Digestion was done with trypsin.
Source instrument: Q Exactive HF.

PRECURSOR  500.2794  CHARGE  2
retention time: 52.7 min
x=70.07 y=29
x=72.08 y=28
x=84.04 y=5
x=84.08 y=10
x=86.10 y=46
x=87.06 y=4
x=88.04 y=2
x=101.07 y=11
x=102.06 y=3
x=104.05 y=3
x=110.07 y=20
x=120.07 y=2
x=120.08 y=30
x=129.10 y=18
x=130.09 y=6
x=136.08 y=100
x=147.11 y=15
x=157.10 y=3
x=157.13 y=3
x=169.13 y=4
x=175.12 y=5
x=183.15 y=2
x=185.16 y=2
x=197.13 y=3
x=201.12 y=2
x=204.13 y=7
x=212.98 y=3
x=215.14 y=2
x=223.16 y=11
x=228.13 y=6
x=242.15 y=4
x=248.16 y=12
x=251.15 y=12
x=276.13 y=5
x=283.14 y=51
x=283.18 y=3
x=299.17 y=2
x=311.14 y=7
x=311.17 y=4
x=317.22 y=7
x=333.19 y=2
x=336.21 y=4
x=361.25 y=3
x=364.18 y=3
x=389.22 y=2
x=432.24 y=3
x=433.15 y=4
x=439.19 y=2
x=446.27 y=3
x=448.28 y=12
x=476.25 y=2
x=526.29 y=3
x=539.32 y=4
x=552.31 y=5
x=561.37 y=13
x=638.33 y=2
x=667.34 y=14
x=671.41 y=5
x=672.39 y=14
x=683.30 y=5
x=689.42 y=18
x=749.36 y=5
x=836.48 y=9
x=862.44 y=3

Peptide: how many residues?
It has 8 residues.

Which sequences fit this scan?
YFQLSITK [high, 99%]

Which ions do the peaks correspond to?
immonium Y 136.08, a2 283.14, immonium L/I 86.10, immonium F 120.08, y1-H2O 129.10, y6 689.42, y1 147.11, y6-NH3 672.39, y5 561.37, y2 248.16, y4 448.28, immonium Q 101.07, immonium K-NH3 84.08, y7 836.48, b2 311.14, y1-NH3 130.09, immonium Q-NH3 84.04, y6-H2O 671.41, internal-FQ 276.13, internal-QL 242.15, y6-H2O++ 336.21, y3 361.25, internal-IT-H2O 197.13, internal-LS 201.12, internal-FQLS 476.25, internal-FQL 389.22, internal-IT 215.14, b3 439.19
Another precursor seems to contribute: HLMWDLGK (2+, m/z 500.26): y2 204.13, b2 251.15, y3 317.22, b5 683.30, y6 749.36, y7 862.44